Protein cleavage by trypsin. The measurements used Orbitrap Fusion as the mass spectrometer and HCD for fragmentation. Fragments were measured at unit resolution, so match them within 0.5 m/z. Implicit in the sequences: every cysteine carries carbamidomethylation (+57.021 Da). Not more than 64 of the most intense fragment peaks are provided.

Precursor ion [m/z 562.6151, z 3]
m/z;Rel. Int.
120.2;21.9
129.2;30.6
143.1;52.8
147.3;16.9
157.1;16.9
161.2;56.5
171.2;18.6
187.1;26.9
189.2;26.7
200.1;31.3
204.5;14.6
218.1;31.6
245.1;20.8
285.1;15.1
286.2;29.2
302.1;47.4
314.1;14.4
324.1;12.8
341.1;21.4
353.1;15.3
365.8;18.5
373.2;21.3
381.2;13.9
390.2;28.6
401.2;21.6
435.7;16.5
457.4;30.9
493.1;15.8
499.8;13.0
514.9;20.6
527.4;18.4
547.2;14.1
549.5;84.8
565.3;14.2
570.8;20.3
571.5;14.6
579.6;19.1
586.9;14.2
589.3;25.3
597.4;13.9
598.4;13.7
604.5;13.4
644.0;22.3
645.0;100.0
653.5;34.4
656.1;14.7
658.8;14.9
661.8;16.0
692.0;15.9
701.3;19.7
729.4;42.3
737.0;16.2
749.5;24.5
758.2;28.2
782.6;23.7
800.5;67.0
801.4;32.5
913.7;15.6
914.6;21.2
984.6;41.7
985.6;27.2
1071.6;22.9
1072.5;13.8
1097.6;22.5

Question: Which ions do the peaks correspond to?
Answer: 147.3 (y1) | 390.2 (y3) | 527.4 (y4) | 729.4 (y6) | 800.5 (y7) | 457.4 (y8 2+) | 984.6 (y9) | 493.1 (y9 2+) | 1097.6 (y10) | 549.5 (y10 2+) | 692.0 (y13 2+) | 749.5 (y14 2+) | 189.2 (b2) | 589.3 (b6) | 514.9 (b11 2+) | 129.2 (y1-H2O) | 373.2 (y3-NH3) | 571.5 (b12-H2O 2+) | 161.2 (a2) | 801.4 (y7 isotope) | 985.6 (y9 isotope)

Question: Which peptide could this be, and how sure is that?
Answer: TSDEGVIAIAAMHWGK
Probability: 99%
Close rivals: nothing close

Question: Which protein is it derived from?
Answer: Putative fatty acid synthase multidomain protein (RkpA-like wcbR-like) (TK0001_4078, A0A2N9ATX9), residues 2309 to 2324; it is shared, with other genes numbering 1.